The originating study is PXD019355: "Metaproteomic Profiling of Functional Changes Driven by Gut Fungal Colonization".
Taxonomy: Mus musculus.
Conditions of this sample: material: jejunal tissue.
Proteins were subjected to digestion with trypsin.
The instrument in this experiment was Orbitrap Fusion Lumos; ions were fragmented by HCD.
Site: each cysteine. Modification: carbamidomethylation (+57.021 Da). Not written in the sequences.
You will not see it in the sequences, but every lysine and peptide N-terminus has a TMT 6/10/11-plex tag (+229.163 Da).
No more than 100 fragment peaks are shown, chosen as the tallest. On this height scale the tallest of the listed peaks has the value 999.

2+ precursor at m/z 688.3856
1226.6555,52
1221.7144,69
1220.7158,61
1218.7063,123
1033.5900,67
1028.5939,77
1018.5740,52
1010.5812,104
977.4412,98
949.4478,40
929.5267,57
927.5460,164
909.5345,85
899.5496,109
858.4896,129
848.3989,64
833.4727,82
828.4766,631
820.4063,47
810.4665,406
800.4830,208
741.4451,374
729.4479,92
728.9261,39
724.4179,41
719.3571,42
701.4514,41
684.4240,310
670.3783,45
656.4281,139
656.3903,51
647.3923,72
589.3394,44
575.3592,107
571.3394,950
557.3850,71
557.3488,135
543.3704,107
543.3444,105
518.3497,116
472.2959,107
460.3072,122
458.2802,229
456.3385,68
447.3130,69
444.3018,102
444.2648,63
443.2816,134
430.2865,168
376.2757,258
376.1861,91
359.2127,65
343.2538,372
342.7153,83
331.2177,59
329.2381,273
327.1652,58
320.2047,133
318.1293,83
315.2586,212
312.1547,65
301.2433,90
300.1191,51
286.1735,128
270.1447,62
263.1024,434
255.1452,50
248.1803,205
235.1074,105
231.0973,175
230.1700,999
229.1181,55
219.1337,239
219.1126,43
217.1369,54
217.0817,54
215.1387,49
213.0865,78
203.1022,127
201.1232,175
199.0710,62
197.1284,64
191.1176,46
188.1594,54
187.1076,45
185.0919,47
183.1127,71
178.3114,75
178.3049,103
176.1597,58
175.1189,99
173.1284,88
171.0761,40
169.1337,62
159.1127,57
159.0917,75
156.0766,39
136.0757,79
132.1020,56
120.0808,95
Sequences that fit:
#1 VNQIGSVTESL | 0.50
#2 VNQIGSVTESI | 0.50
Measured neutral mass: 1374.757 Da
Identified fragments, taking the likeliest candidate: 132.1020 [y1], 219.1337 [y2], 329.2381 [b1], 443.2816 [b2], 571.3394 [b3], 684.4240 [b4], 741.4451 [b5], 828.4766 [b6], 927.5460 [b7], 1028.5939 [b8], 201.1232 [y2-H2O], 724.4179 [b5-NH3], 810.4665 [b6-H2O], 909.5345 [b7-H2O], 1010.5812 [b8-H2O], 1226.6555 [b10-H2O], 301.2433 [a1], 543.3444 [a3], 656.4281 [a4], 800.4830 [a6], 899.5496 [a7], 300.1191 [TES-H2O internal], 318.1293 [TES internal], 230.1700 [cleaved tag]